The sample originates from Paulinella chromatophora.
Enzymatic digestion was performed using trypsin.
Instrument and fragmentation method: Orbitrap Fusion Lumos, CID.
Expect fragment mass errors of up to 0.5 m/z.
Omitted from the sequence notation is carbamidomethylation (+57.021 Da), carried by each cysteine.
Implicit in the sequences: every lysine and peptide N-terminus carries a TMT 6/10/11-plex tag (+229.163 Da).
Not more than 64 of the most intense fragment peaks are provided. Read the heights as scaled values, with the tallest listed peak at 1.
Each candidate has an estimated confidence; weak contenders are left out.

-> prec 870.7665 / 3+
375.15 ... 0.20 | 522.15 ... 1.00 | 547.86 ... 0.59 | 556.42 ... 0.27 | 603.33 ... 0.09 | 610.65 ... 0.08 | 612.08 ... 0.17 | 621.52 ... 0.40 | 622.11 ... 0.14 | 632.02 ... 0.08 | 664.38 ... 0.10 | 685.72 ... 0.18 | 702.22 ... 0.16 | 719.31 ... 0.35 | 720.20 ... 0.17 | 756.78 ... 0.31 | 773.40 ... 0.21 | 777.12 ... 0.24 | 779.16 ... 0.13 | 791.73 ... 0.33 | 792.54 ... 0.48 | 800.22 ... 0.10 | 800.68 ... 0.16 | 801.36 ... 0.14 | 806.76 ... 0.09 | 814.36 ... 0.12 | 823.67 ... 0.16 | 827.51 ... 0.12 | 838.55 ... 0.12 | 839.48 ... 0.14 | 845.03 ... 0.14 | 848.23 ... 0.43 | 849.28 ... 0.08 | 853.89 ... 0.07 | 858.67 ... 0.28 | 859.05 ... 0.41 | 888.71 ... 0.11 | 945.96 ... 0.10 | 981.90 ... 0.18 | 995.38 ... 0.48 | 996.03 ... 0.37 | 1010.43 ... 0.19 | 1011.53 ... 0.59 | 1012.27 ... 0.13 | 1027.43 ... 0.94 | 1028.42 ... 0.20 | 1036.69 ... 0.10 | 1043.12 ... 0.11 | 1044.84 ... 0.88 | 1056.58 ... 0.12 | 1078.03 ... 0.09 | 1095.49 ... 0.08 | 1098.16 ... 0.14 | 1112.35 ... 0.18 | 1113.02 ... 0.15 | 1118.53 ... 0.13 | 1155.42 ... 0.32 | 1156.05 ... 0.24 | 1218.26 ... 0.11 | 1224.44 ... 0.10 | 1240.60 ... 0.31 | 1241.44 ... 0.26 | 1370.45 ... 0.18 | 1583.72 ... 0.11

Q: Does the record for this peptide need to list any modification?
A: No, none to report.

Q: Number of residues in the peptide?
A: 21 residues.

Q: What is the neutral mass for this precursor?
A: By the relation M = (m/z − 1.00728) × 3, M is 2609.278 Da.

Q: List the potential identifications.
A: {"LVGYDAYTQSQGACFVVFEAR": 0.99}

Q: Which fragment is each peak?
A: y(3) at 375.15 | y(4) at 522.15 | y(5)-H2O at 603.33 | y(5) at 621.52 | b(10)++ at 664.38 | y(12)++ at 685.72 | b(11)-H2O++ at 719.31 | b(12)++ at 756.78 | b(13)++ at 792.54 | y(14)++ at 800.68 | b(6) at 848.23 | b(6) isotope at 849.28 | b(15)++ at 945.96 | b(16)++ at 995.38 | y(8)-NH3 at 1010.43 | b(7) at 1011.53 | y(8) at 1027.43 | y(8) isotope at 1028.42 | b(17)++ at 1044.84 | y(18)++ at 1056.58 | b(8) at 1112.35 | b(18)++ at 1118.53 | y(10) at 1155.42 | b(9) at 1240.60 | b(9) isotope at 1241.44 | y(12) at 1370.45 | b(13) at 1583.72

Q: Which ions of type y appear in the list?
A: y3, y4, y5, y8, y10, y12, y14 and y18.

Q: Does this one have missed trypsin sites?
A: The peptide contains none.

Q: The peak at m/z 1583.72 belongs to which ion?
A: The ion observed at m/z 1583.72 is b(13). It represents the first 13 residues (LVGYDAYTQSQGA), charge 1+.